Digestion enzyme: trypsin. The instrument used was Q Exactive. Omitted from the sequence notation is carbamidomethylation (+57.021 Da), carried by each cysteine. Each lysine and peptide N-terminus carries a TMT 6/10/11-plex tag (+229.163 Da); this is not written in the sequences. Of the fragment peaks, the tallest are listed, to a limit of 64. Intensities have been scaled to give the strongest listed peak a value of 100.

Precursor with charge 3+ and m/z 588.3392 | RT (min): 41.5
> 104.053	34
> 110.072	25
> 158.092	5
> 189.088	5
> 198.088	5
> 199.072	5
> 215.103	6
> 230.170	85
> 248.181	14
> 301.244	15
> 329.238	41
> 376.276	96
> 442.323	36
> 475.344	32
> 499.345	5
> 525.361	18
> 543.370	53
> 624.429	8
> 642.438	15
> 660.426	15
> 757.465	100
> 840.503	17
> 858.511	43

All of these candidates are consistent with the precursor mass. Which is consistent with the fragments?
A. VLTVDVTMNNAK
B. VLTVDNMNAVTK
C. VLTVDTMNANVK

C, which is VLTVDTMNANVK. Count of matched b and y ions: 6 for A, 6 for B and 9 for C.

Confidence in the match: very high, 99%
What each peak is: 376.276 [y1 +K], 475.344 [y2 +V], 660.426 [y4 +AN], 329.238 [b1 +V], 442.323 [b2 +L], 543.370 [b3 +T], 642.438 [b4 +V], 757.465 [b5 +D], 858.511 [b6 +T], 525.361 [b3-H2O], 624.429 [b4-H2O], 840.503 [b6-H2O], 301.244 [a1], 215.103 [int. VD], 104.053 [immonium M], 230.170 [cleaved tag]